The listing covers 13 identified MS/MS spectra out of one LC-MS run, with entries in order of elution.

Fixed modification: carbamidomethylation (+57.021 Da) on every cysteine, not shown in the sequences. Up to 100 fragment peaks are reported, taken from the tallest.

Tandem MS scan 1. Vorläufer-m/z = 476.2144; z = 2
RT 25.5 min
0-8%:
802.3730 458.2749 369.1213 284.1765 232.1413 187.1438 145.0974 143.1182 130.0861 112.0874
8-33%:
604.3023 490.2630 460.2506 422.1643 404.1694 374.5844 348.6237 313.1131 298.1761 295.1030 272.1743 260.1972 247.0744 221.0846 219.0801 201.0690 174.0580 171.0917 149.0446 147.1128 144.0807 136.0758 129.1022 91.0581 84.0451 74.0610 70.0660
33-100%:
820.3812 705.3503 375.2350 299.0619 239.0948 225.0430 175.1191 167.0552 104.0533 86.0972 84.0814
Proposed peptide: MDTNDSLR
Match confidence: 0.99
Modifications: none | Formula: C36H62N12O16S | Precursor mass error: +1.6 ppm | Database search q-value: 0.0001
Explained peaks: 74.0610 = imm T; 86.0972 = imm L/I; 104.0533 = imm M; 112.0874 = imm R-NH3; 175.1191 = y1; 219.0801 = a2; 247.0744 = b2; 375.2350 = y3; 490.2630 = y4; 604.3023 = y5; 705.3503 = y6; 802.3730 = y7-H2O; 820.3812 = y7

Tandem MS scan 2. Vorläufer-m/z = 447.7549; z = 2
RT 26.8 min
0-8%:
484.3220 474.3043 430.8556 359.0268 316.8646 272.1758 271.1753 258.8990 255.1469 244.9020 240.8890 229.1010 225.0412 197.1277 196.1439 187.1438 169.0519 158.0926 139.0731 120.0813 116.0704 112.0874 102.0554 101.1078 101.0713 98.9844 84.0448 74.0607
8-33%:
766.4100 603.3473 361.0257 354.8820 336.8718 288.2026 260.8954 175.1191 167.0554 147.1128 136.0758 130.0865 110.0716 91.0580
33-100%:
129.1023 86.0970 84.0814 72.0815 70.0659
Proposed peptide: KYESVLR
Match confidence: 0.99
Modifications: none | Formula: C40H67N11O12 | Precursor mass error: -2.0 ppm | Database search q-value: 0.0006
Explained peaks: 72.0815 = imm V; 84.0448 = imm E-H2O; 84.0814 = imm K-NH3; 86.0970 = imm L/I; 101.1078 = a1; 102.0554 = imm E; 112.0874 = imm R-NH3; 136.0758 = imm Y; 158.0926 = y1-NH3; 175.1191 = y1; 271.1753 = y2-NH3; 288.2026 = y2; 474.3043 = y4; 603.3473 = y5; 766.4100 = y6

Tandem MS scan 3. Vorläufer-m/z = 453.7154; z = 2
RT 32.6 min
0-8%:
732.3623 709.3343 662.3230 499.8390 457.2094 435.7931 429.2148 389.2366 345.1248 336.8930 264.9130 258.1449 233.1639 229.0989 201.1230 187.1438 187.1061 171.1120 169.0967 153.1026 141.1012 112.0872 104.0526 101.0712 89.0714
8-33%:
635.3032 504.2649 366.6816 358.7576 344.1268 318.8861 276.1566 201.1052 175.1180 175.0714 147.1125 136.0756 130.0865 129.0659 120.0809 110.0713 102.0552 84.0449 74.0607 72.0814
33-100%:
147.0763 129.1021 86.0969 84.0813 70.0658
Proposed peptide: SSPMDIEK
Match confidence: 0.99
Modifications: none | Formula: C37H63N9O15S | Precursor mass error: -0.2 ppm | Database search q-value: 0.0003
Explained peaks: 70.0658 = imm P; 84.0449 = imm E-H2O; 84.0813 = imm K-NH3; 86.0969 = imm L/I; 102.0552 = imm E; 104.0526 = imm M; 129.1021 = y1-H2O; 130.0865 = y1-NH3; 147.0763 = a2; 147.1125 = y1; 175.0714 = b2; 201.1052 = int. PM-CO; 229.0989 = int. PM; 258.1449 = y2-H2O; 276.1566 = y2; 344.1268 = int. PMD; 366.6816 = y6++; 389.2366 = y3; 457.2094 = int. PMDI; 504.2649 = y4; 635.3032 = y5; 732.3623 = y6

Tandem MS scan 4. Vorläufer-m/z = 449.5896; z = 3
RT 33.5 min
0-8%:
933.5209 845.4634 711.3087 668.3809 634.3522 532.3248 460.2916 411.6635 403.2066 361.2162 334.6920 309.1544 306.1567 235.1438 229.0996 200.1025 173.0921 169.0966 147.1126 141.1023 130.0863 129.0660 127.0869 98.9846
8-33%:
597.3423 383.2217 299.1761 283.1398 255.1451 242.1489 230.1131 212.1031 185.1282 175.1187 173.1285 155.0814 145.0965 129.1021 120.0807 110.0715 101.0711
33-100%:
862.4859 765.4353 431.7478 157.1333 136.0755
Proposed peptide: LAGATAPPAHVVSR
Match confidence: 0.99
Modifications: none | Formula: C59H99N19O17 | Precursor mass error: +0.3 ppm | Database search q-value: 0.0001
Explained peaks: 101.0711 = int. AG-CO; 110.0715 = imm H; 129.0660 = int. AG; 141.1023 = int. AP-CO; 145.0965 = int. AT-CO; 155.0814 = int. AT-H2O; 157.1333 = a2; 169.0966 = int. AP; 173.0921 = int. AT; 175.1187 = y1; 185.1282 = b2; 200.1025 = int. AGA; 212.1031 = int. GAT-H2O; 230.1131 = int. GAT; 242.1489 = b3; 299.1761 = y5++; 306.1567 = int. PAH; 334.6920 = y6++; 361.2162 = y3; 383.2217 = y7++; 403.2066 = int. PPAH; 431.7478 = y8++; 460.2916 = y4; 597.3423 = y5; 668.3809 = y6; 765.4353 = y7; 845.4634 = y8-NH3; 862.4859 = y8; 933.5209 = y9

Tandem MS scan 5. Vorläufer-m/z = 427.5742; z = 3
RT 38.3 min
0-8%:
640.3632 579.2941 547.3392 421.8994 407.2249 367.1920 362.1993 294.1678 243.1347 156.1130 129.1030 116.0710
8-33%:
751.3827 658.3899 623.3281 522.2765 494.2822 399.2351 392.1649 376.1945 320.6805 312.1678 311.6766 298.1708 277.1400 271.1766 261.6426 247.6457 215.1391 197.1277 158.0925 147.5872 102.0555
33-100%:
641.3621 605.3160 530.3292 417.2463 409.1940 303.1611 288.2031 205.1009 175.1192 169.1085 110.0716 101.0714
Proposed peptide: HRDLTQLELR
Match confidence: 0.99
Modifications: none | Formula: C54H93N19O17 | Precursor mass error: +0.8 ppm | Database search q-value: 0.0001
Explained peaks: 101.0714 = imm Q; 102.0555 = imm E; 110.0716 = imm H; 147.5872 = b2++; 158.0925 = y1-NH3; 175.1192 = y1; 197.1277 = int. LT-H2O; 205.1009 = b3++; 215.1391 = int. LT; 243.1347 = int. LE; 261.6426 = b4++; 271.1766 = y2-NH3; 277.1400 = b2-NH3; 288.2031 = y2; 294.1678 = b2; 303.1611 = b5-H2O++; 312.1678 = b5++; 367.1920 = b6-H2O++; 376.1945 = b6++; 392.1649 = b3-NH3; 399.2351 = y3-H2O; 409.1940 = b3; 417.2463 = y3; 421.8994 = prec-NH3+++; 494.2822 = y8++; 522.2765 = b4; 530.3292 = y4; 605.3160 = b5-H2O; 623.3281 = b5; 641.3621 = y5-NH3; 658.3899 = y5; 751.3827 = b6

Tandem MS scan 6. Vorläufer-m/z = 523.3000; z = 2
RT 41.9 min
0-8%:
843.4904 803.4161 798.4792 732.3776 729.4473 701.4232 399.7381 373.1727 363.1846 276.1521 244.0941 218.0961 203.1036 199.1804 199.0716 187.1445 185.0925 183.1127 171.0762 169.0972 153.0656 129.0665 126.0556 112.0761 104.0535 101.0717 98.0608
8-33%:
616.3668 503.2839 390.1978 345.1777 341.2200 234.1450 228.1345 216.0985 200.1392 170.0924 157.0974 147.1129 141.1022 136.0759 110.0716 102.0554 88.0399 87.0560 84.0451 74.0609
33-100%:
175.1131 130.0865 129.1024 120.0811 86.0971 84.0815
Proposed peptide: TTNILLNEK
Match confidence: 0.99
Modifications: none | Formula: C45H80N12O16 | Precursor mass error: +3.7 ppm | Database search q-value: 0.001
Explained peaks: 74.0609 = a1; 84.0451 = imm E-H2O; 84.0815 = imm K-NH3; 86.0971 = imm L/I; 87.0560 = imm N; 102.0554 = imm E; 129.1024 = y1-H2O; 130.0865 = y1-NH3; 147.1129 = y1; 185.0925 = b2-H2O; 203.1036 = b2; 276.1521 = y2; 341.2200 = int. NIL; 373.1727 = y3-NH3; 390.1978 = y3; 503.2839 = y4; 616.3668 = y5; 729.4473 = y6; 843.4904 = y7

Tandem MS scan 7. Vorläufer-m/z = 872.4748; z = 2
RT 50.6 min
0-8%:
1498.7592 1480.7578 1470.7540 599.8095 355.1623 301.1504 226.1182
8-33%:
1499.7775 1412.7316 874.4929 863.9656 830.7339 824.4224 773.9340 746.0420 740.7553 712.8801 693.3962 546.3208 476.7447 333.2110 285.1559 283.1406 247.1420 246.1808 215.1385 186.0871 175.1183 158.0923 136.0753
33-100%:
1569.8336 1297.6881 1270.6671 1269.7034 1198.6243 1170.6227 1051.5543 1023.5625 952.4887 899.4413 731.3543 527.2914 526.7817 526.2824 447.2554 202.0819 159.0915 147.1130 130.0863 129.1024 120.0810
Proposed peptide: ELAGRPAEQVFVNSVK
Match confidence: 0.99
Modifications: none | Formula: C77H126N22O24 | Precursor mass error: +2.0 ppm | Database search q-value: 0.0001
Explained peaks: 120.0810 = imm F; 129.1024 = y1-H2O; 130.0863 = y1-NH3; 147.1130 = y1; 202.0819 = int. NS; 215.1385 = a2; 246.1808 = y2; 247.1420 = int. VF; 283.1406 = int. VNS-H2O; 301.1504 = int. VNS; 333.2110 = y3; 447.2554 = y4; 476.7447 = b9++; 526.2824 = b10++; 526.7817 = b10++ isotope; 527.2914 = b5; 546.3208 = y5; 599.8095 = b11++; 693.3962 = y6; 824.4224 = b8; 863.9656 = prec-NH3++; 952.4887 = b9; 1023.5625 = a10; 1051.5543 = b10; 1170.6227 = a11; 1198.6243 = b11; 1297.6881 = b12; 1480.7578 = b14-H2O; 1498.7592 = b14

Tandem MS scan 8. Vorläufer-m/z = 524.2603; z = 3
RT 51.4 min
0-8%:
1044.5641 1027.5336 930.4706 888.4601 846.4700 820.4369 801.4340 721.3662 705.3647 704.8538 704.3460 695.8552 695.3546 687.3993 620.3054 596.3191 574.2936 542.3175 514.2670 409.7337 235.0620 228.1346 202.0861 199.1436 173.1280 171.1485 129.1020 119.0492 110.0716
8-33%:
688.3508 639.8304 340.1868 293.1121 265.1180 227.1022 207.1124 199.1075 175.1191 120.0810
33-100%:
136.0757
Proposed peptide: YESFPEIYPNRR
Match confidence: 0.99
Modifications: none | Formula: C72H103N19O21 | Precursor mass error: +0.9 ppm | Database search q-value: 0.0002
Explained peaks: 120.0810 = imm F; 136.0757 = imm Y; 175.1191 = y1; 199.1075 = int. PE-CO; 227.1022 = int. PE; 265.1180 = a2; 293.1121 = b2; 340.1868 = int. PEI; 409.7337 = y6++; 514.2670 = y8-NH3++; 542.3175 = y4; 596.3191 = y9++; 639.8304 = y10++; 688.3508 = y5-NH3; 695.3546 = y11-H2O++; 704.3460 = y11++; 801.4340 = y6-NH3; 930.4706 = y7-NH3; 1027.5336 = y8-NH3; 1044.5641 = y8

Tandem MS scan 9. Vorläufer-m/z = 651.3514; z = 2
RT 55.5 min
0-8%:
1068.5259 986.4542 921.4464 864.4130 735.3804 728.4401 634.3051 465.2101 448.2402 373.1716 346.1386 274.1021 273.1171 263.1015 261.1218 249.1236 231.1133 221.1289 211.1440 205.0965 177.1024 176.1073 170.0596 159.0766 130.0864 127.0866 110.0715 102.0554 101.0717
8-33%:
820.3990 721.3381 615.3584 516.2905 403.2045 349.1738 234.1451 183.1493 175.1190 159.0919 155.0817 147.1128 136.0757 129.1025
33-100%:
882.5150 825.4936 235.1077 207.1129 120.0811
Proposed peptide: ASGGFGPIVINNR
Match confidence: 0.99
Modifications: none | Formula: C57H92N18O17 | Precursor mass error: -0.4 ppm | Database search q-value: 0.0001
Explained peaks: 120.0811 = imm F; 127.0866 = int. GP-CO; 155.0817 = int. GP; 159.0766 = b2; 175.1190 = y1; 177.1024 = int. GF-CO; 183.1493 = int. PI-CO; 205.0965 = int. GF; 211.1440 = int. PI; 273.1171 = b4; 403.2045 = y3; 516.2905 = y4; 615.3584 = y5; 728.4401 = y6; 825.4936 = y7; 882.5150 = y8
Likely also present: SFFTVSGEVDSK (2+, m/z 651.81): 147.1128 = y1; 234.1451 = y2; 235.1077 = b2; 349.1738 = y3; 448.2402 = y4; 634.3051 = y6; 721.3381 = y7; 820.3990 = y8; 921.4464 = y9; 1068.5259 = y10

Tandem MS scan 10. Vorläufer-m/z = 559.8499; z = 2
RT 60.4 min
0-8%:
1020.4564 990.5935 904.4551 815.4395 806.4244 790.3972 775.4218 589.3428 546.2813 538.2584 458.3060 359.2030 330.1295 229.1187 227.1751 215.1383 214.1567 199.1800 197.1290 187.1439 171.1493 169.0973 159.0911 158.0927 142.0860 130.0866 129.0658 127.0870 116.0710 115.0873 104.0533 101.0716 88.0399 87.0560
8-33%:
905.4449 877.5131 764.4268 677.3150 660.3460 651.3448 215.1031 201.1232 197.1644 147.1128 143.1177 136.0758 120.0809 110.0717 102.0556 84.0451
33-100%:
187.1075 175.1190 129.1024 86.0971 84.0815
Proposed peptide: KLIILTFDR
Match confidence: 0.99
Modifications: none | Formula: C53H91N13O13 | Precursor mass error: -0.6 ppm | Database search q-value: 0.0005
Explained peaks: 84.0815 = imm K-NH3; 86.0971 = imm L/I; 88.0399 = imm D; 120.0809 = imm F; 158.0927 = y1-NH3; 175.1190 = y1; 538.2584 = y4; 651.3448 = y5; 764.4268 = y6; 877.5131 = y7; 990.5935 = y8
Likely also present: VDDLMNWAR (2+, m/z 560.27): 215.1031 = b2; 330.1295 = b3; 677.3150 = y5; 790.3972 = y6; 1020.4564 = y8

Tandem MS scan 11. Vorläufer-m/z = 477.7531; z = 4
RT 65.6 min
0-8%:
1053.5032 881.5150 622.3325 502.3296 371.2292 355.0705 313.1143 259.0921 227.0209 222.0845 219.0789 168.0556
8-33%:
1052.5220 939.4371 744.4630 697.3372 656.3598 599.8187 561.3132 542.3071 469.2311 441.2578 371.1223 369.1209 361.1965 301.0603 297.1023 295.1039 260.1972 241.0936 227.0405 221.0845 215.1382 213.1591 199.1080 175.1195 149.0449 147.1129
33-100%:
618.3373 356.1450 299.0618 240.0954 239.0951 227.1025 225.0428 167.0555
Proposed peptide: GAPEEILDMAHNKLEIK
Match confidence: 0.90
Modifications: none | Formula: C83H138N22O27S | Precursor mass error: +0.5 ppm | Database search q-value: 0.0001
Explained peaks: 147.1129 = y1; 260.1972 = y2; 371.2292 = y3-H2O; 441.2578 = y7++; 502.3296 = y4; 542.3071 = y9++; 599.8187 = y10++; 656.3598 = y11++; 744.4630 = y6; 881.5150 = y7

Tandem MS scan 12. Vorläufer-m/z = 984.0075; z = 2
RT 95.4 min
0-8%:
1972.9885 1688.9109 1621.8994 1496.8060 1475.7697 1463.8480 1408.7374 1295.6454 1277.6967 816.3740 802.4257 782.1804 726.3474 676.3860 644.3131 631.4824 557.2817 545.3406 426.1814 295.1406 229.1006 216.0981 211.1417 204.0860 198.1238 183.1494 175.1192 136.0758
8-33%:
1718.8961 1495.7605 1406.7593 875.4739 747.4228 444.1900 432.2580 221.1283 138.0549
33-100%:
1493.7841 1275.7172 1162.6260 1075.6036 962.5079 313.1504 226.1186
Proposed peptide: TFPQSMISLSQAMISLGR
Match confidence: 0.99
Modifications: none | Formula: C85H143N23O26S2 | Precursor mass error: -0.6 ppm | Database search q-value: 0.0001
Explained peaks: 175.1192 = y1; 198.1238 = int. PQ-CO; 216.0981 = int. QS; 221.1283 = a2; 226.1186 = int. PQ; 295.1406 = int. PQS-H2O; 313.1504 = int. PQS; 432.2580 = y4; 444.1900 = int. PQSM; 545.3406 = y5; 644.3131 = int. PQSMIS; 676.3860 = y6; 747.4228 = y7; 802.4257 = y15-H2O++; 875.4739 = y8; 962.5079 = y9; 1075.6036 = y10; 1162.6260 = y11; 1275.7172 = y12; 1406.7593 = y13; 1475.7697 = y14-H2O; 1493.7841 = y14; 1718.8961 = y16

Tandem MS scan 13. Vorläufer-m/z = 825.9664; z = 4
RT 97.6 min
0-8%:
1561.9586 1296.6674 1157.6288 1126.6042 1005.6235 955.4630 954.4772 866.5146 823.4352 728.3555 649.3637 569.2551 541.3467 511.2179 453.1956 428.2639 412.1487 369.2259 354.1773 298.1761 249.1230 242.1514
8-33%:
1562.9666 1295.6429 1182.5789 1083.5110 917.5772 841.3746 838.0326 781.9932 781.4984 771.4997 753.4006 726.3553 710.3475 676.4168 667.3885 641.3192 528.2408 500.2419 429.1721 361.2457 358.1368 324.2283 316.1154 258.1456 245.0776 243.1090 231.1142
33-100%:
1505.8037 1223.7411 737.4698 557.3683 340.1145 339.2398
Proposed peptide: NQDAVISIADEALQSALPLKPGAQVTLPVTLK
Match confidence: 0.90
Modifications: none | Formula: C147H250N38O47 | Precursor mass error: +0.7 ppm | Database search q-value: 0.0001
Explained peaks: 242.1514 = int. LQ; 243.1090 = b2; 245.0776 = int. DE; 298.1761 = int. PVT; 316.1154 = int. ADE; 324.2283 = int. LPL; 339.2398 = int. PLK; 354.1773 = int. PGAQ; 358.1368 = b3; 361.2457 = y3; 412.1487 = b4-NH3; 429.1721 = b4; 511.2179 = b5-NH3; 528.2408 = b5; 557.3683 = y5; 641.3192 = b6; 676.4168 = y13++; 710.3475 = b7-H2O; 728.3555 = b7; 771.4997 = y7; 781.4984 = y15++; 781.9932 = y15++ isotope; 823.4352 = b8-H2O; 838.0326 = y16++; 1223.7411 = y12; 1561.9586 = y15

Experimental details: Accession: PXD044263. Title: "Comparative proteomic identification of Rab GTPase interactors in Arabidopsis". Biological source: Arabidopsis thaliana. Sample conditions: strain: Col-0; material: roots; treatment: naphthyl acetic acid; dose: 5 µM; time: 3 days after treatment (17 days growth); medium: 0.3x Murashige and Skoog, 1% sucrose, liquid; extract: anti-GFP co-immunoprecipitation of crosslinked microsomes. Proteolysis: trypsin. Measurements were performed with Q Exactive as the instrument.